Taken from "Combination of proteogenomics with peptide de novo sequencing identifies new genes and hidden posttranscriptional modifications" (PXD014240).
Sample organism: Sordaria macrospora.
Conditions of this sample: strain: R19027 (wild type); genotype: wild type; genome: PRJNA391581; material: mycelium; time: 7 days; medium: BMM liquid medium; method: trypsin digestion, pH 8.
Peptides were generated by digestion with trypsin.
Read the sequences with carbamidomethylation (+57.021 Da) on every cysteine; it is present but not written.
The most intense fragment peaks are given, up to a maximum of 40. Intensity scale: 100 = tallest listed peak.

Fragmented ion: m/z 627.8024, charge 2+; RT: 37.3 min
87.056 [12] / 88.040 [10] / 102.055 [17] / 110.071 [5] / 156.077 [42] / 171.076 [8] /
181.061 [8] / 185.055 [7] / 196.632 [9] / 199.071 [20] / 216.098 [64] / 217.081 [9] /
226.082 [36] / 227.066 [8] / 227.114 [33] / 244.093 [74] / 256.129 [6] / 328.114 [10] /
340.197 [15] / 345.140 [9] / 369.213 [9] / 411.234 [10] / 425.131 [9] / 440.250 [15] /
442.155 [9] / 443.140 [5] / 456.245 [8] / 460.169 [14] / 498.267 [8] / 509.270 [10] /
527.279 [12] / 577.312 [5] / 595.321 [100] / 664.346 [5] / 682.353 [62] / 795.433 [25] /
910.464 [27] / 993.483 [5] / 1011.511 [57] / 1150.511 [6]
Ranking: {"NETDLSPSALAH": "99%"}
PTMs: none
Elemental formula: C52H83N15O21
Calculated monoisotopic mass: 1253.5888 Da
From protein: Proteasome subunit beta (SMACR_04055, A0A8S8ZZJ0)
Peptide ends: one end was not made by the enzyme
Interpreted peaks:
156.077  y1
227.114  y2
340.197  y3
411.234  y4
498.267  y5
595.321  y6
682.353  y7
795.433  y8
910.464  y9
1011.511  y10
244.093  b2
345.140  b3
460.169  b4
577.312  y6-H2O
664.346  y7-H2O
226.082  b2-H2O
227.066  b2-NH3
328.114  b3-NH3
442.155  b4-H2O
443.140  b4-NH3
87.056  a1
216.098  a2
199.071  internal-TD-H2O
217.081  internal-TD
256.129  internal-PSA
369.213  internal-PSAL
440.250  internal-PSALA
88.040  immonium D
102.055  immonium E
110.071  immonium H